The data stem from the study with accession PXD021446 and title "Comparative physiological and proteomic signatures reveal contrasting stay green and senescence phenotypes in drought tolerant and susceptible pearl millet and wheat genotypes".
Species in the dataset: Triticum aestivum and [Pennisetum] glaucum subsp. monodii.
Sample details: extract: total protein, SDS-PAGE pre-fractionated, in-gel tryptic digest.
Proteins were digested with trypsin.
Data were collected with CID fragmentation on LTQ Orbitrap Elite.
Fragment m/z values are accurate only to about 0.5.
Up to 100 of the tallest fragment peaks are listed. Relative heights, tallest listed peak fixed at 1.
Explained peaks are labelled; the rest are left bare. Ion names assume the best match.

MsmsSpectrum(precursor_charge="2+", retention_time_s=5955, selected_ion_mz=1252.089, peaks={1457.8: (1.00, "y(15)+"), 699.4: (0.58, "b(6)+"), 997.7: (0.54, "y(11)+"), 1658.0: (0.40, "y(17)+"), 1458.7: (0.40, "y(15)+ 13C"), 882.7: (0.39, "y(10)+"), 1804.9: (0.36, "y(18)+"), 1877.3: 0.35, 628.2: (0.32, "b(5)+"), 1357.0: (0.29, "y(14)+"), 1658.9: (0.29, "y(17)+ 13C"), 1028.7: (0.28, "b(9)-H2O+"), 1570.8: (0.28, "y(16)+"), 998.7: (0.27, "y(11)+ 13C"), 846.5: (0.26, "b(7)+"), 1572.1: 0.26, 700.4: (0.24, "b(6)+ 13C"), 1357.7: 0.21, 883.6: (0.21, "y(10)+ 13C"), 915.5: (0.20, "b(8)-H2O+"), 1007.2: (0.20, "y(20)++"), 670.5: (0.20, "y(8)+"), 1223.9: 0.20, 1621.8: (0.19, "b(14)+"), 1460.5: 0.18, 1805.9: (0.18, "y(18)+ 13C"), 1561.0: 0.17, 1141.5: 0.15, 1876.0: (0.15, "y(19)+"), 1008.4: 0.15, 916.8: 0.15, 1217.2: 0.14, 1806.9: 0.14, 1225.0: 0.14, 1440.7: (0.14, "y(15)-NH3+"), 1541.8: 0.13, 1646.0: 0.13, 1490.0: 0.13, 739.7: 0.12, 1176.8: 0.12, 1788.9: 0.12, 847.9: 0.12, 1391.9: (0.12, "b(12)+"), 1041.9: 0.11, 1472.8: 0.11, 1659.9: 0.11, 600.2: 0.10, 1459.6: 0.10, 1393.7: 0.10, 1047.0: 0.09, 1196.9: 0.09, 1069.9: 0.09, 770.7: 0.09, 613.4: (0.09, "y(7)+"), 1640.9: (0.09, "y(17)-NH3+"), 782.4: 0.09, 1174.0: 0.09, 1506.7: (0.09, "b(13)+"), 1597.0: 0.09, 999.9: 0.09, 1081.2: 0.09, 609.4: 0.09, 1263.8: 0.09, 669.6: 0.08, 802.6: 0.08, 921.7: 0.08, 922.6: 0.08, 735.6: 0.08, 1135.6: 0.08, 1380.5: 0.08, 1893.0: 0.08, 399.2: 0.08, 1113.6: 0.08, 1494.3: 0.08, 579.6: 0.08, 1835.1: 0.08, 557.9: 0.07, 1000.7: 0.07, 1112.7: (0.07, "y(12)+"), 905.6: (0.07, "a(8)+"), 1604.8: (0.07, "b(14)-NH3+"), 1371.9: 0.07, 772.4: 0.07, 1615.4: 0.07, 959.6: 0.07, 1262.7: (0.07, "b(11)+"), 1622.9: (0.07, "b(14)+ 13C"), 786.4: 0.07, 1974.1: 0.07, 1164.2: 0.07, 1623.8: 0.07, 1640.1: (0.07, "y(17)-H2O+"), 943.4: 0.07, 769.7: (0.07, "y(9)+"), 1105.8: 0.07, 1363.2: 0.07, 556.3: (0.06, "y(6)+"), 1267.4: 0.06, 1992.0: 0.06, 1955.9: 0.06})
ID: (+42.01)-AYVDHAFSITDEDDLVGGAVGGPR
Reliability: 0.99
Next best: none
Theoretical neutral mass: 2502.1663 Da
Share of listed intensity explained: 55%
Bonds covered: 15 of 23
Source protein: Uncharacterized protein (LOC123144113, W5GEJ5)
Protein positions: 2-25
Precursor neutral mass: 2502.163 Da